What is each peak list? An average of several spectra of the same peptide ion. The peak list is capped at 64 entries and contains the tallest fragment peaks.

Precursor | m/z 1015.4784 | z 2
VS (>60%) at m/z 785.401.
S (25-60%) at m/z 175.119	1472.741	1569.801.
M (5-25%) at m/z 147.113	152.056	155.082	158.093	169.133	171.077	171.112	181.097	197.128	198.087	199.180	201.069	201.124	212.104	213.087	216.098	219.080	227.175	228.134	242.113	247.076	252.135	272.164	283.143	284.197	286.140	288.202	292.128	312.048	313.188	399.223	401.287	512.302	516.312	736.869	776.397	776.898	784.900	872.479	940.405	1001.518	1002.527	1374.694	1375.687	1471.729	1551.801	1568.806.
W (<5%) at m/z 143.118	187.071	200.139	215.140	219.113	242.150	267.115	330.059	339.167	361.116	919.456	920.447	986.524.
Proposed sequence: N[Deamidated]MNTPPGSTQENEIDLLR
Reliability: moderate, 80%
Close rivals: NMN[Deamidated]TPPGSTQENEIDLLR - very weak, 15%
Same sequence; the site is what is uncertain.
Protein's organism: Escherichia coli
Peaks accounted for (first sequence):
| m/z | ion |
|---|---|
| 175.119 | y1 |
| 288.202 | y2 |
| 401.287 | y3 |
| 516.312 | y4 |
| 872.479 | y7 |
| 1001.518 | y8 |
| 1374.694 | y12 |
| 1471.729 | y13 |
| 1568.806 | y14 |
| 784.900 | y14++ |
| 247.076 | b2 |
| 361.116 | b3 |
| 158.093 | y1-NH3 |
| 776.397 | y14-NH3++ |
| 219.080 | a2 |
| 242.113 | internal PGS |
| 252.135 | internal PPG |
| 339.167 | internal PPGS |
| 776.898 | y14-NH3++ isotope |
| 1002.527 | y8 isotope |
| 1375.687 | y12 isotope |

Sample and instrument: The sample was taken from Escherichia coli. Frag. method: HCD.